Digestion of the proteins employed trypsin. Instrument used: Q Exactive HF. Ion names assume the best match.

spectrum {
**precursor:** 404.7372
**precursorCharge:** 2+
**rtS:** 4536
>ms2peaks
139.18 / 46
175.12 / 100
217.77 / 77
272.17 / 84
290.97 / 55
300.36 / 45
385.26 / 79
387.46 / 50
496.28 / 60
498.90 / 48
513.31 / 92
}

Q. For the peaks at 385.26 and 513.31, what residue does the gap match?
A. The match is glutamine (Q): gap 128.05, residue mass 128.06.

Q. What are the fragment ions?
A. [(175.12, "y1"), (272.17, "y2"), (385.26, "y3"), (513.31, "y4"), (496.28, "y4-NH3")]

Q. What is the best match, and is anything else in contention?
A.
#1 (pyro)-QALQLPR | 99%